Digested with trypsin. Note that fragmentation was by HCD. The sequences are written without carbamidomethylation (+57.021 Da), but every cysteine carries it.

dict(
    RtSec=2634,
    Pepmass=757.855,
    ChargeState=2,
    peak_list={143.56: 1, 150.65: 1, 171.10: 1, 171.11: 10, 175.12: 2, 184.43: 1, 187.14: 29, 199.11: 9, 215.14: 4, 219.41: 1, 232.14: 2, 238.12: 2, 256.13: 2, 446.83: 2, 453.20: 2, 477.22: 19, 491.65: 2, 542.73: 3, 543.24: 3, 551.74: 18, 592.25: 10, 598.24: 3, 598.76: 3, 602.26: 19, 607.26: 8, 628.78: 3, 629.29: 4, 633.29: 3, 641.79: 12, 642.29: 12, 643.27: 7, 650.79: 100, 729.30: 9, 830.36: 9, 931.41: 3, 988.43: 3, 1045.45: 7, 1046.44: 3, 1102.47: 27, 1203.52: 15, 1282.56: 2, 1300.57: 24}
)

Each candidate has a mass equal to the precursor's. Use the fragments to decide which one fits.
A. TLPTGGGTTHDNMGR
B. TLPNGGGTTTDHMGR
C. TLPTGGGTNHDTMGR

The peptide is TLPTGGGTTHDNMGR (A). Tally of matched b and y ions: 17 for A, 8 for B and 14 for C.

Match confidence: 99%
Peak labels:
175.12: y1
232.14: y2
477.22: y4
592.25: y5
729.30: y6
830.36: y7
931.41: y8
988.43: y9
1045.45: y10
1102.47: y11
551.74: y11(2+)
1203.52: y12
602.26: y12(2+)
1300.57: y13
650.79: y13(2+)
215.14: b2
642.29: b13(2+)
542.73: y11-H2O(2+)
1282.56: y13-H2O
641.79: y13-H2O(2+)
187.14: a2
171.11: internal-PT-CO
199.11: internal-PT
238.12: internal-PTG-H2O
256.13: internal-PTG
543.24: y11-H2O(2+) 13C